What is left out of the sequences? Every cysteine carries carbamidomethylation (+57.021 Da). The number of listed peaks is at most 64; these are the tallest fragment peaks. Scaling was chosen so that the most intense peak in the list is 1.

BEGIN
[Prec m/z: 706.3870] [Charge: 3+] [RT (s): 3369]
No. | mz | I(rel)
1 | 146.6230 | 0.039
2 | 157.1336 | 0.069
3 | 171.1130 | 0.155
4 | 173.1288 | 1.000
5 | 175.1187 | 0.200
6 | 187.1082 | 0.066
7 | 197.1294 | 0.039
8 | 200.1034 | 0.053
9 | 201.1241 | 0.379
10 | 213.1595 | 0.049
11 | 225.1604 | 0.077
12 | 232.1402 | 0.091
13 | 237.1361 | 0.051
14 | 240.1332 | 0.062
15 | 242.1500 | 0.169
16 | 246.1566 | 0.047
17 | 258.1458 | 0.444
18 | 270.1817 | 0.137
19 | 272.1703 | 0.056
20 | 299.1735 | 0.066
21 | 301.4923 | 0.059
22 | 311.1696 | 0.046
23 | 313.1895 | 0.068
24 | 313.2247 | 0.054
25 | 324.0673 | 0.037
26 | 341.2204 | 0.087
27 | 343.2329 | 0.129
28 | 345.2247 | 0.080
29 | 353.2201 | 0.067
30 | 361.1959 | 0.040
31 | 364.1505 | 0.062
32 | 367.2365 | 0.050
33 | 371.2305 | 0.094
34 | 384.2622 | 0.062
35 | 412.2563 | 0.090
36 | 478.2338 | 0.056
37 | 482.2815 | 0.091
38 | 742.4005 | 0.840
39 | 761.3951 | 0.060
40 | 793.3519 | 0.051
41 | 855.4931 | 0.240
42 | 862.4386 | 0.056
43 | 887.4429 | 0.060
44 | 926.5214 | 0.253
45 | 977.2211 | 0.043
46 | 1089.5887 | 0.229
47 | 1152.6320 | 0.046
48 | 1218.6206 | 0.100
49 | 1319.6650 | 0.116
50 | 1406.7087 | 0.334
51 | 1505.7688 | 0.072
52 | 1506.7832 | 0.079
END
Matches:
1. TVGLVAAVSTEYALPYHVAR (99%)
Chemical formula: C97H153N25O28 | Calculated mass: 2116.1317 Da | Error: +3.5 ppm | Matched intensity: 80% | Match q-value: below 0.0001 | Observed mass: 2116.139 Da | Order not shown by the fragments: T1-V2, V5-A7, P15-Y16
Interpreted peaks: a2 at 173.13 | y6 at 742.40 | b3 at 258.15 | b2 at 201.12 | y12 at 1406.71 | y8 at 926.52 | y7 at 855.49 | y9 at 1089.59 | y1 at 175.12 | int VAA at 242.15 | int GL at 171.11 | int VGL at 270.18 | a4 at 343.23 | y11 at 1319.67 | y10 at 1218.62 | b4 at 371.23 | y4 at 482.28 | int GLVA at 341.22 | y3 at 345.22 | y13 isotope at 1506.78 | y13 at 1505.77 | b4-H2O at 353.22 | int VS at 187.11 | int EYA at 364.15 | b3-H2O at 240.13 | int HV at 237.14 | int LV at 213.16 | y2 at 246.16

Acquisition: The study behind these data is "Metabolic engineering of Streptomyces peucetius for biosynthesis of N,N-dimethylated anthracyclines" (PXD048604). This sample is of Streptomyces peucetius subsp. caesius origin. The peptides result from digestion with trypsin. Run on Q Exactive HF, fragmented with HCD.